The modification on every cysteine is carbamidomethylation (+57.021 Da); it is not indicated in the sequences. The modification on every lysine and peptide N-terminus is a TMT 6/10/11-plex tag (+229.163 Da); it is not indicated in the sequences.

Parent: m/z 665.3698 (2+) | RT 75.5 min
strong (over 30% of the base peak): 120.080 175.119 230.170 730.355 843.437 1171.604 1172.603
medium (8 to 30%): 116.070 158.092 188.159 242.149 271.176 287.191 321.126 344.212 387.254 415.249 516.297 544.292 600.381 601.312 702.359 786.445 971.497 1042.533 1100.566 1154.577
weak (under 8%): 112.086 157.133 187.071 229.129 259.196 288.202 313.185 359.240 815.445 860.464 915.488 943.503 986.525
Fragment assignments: 175.119 -> y1, 288.202 -> y2, 359.240 -> y3, 600.381 -> y5, 786.445 -> y7, 915.488 -> y8, 986.525 -> y9, 287.191 -> b1, 344.212 -> b2, 415.249 -> b3, 544.292 -> b4, 601.312 -> b5, 730.355 -> b6, 843.437 -> b7, 971.497 -> b8, 1042.533 -> b9, 158.092 -> y1-NH3, 271.176 -> y2-NH3, 259.196 -> a1, 387.254 -> a3, 516.297 -> a4, 702.359 -> a6, 815.445 -> a7, 943.503 -> a8, 187.071 -> internal EG, 242.149 -> internal LQ, 313.185 -> internal LQA, 112.086 -> immonium R-NH3, 230.170 -> whole tag
Match: GGAEGELQALR
Est. probability: 99%
Mods: only the fixed ones | Protein's organism: Homo sapiens | Measured neutral mass: 1328.725 Da | Order not shown by the fragments: none

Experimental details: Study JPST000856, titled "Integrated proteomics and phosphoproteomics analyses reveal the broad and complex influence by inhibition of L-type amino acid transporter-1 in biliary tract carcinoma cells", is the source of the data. Sample: Homo sapiens. Sample details: strain: KKU-213; material: biliary tract cancer cells; extract: whole proteome. Proteolytic enzyme: trypsin. Spectrometer: Q Exactive.